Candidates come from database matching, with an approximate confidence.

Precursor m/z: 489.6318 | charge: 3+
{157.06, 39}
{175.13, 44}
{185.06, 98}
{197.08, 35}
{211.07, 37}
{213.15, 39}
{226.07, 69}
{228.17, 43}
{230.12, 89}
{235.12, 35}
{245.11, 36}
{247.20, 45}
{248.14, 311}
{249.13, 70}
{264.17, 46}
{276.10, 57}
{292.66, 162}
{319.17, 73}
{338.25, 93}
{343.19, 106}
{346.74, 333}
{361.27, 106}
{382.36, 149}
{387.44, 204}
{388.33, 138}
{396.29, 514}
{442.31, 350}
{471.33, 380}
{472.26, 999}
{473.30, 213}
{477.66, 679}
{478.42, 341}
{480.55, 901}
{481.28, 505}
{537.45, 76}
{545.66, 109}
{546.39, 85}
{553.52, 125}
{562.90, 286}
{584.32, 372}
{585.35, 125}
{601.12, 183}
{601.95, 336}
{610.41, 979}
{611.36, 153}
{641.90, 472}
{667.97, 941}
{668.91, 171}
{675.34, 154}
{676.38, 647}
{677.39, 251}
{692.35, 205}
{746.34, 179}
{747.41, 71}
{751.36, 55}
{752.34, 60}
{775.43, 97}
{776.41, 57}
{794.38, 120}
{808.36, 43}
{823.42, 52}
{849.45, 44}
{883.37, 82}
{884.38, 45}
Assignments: y2 +PK(+4.03) (248.14), y6 (676.38), y7 +V (775.43), y10²⁺ +PDH (562.90), y12²⁺ +PL (667.97), b2 +K(+4.03)P (230.12), b3 +L (343.19), b6 +PDH (692.35), b6²⁺ (346.74), b7²⁺ +V (396.29), b10²⁺ +SIV (545.66), b11²⁺ +E (610.41), b2-NH3 (213.15), b7-H2O²⁺ (387.44), y6 isotope (677.39), y7 isotope (776.41)
Candidate: K(+4.03)PLPDHVSIVEPK(+4.03) [0.98]
PTMs: a SILAC label on K1 and a SILAC label on K13; Molecular formula: C67H103[2H]8N17O19; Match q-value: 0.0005; Taxon: Homo sapiens; Precursor neutral mass: 1465.874 Da; Order not shown by the fragments: P4-H6, S8-V10, P12-K13

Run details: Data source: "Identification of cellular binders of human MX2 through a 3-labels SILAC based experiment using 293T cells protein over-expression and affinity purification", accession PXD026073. The sample comes from Homo sapiens. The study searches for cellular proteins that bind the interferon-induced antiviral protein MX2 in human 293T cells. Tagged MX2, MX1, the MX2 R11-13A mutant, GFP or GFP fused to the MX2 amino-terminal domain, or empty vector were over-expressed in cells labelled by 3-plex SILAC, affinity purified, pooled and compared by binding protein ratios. Sample conditions: strain: 293T; material: cell lysate; extract: streptavidin affinity purification. Cleavage enzyme: trypsin. Spectrometer: LTQ Orbitrap Velos. Fragment m/z values are accurate only to about 0.5.